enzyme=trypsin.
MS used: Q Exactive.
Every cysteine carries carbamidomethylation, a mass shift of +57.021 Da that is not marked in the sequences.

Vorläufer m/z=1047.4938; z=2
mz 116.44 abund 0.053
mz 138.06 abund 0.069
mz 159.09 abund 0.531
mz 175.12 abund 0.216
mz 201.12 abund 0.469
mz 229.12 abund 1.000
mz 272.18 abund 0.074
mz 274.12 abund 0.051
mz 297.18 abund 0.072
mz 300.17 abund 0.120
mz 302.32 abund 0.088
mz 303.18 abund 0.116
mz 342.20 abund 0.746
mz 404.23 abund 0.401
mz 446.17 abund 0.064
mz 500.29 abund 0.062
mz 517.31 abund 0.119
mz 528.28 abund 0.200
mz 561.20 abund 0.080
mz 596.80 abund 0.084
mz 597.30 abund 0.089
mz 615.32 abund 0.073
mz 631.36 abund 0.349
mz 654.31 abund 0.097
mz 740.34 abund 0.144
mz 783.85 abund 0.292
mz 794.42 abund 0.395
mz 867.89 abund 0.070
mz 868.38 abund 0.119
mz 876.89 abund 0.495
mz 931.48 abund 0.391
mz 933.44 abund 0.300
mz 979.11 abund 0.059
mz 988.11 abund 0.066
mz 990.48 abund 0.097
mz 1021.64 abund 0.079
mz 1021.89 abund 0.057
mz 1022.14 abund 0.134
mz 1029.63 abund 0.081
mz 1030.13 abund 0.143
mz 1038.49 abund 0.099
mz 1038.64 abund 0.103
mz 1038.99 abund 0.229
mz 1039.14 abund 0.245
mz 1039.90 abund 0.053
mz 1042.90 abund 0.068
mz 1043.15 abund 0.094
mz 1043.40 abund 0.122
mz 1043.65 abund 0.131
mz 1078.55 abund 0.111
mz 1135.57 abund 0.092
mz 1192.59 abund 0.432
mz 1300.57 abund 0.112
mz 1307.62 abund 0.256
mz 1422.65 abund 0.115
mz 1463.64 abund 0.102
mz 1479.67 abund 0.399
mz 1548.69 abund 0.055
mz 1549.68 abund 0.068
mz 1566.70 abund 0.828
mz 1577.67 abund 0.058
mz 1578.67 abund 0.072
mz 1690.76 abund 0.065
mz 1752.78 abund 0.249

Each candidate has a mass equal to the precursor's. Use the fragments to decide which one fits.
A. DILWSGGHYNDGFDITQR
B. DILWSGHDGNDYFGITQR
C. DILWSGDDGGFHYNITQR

DILWSGDDGGFHYNITQR, option C.

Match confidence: very strong
Explained peaks: y1 = 175.12, y2 = 303.18, y3 = 404.23, y4 = 517.31, y5 = 631.36, y6 = 794.42, y7 = 931.48, y8 = 1078.55, y9 = 1135.57, y10 = 1192.59, y10 2+ = 596.80, y11 = 1307.62, y11 2+ = 654.31, y12 = 1422.65, y13 = 1479.67, y13 2+ = 740.34, y14 = 1566.70, y14 2+ = 783.85, y15 = 1752.78, y15 2+ = 876.89, y16 2+ = 933.44, b2 = 229.12, b3 = 342.20, b4 = 528.28, b5 = 615.32, b12 = 1300.57, b13 = 1463.64, b14 = 1577.67, b15 = 1690.76, y4-NH3 = 500.29, y14-H2O = 1548.69, y14-NH3 = 1549.68, y15-H2O 2+ = 867.89, y15-NH3 2+ = 868.38, b5-H2O = 597.30, a2 = 201.12, prec-H2O 2+ = 1038.49, prec-NH3 2+ = 1038.99, internal LW-CO = 272.18, internal WS = 274.12, internal LW = 300.17, internal WSGD = 446.17, W immonium = 159.09, b14 13C = 1578.67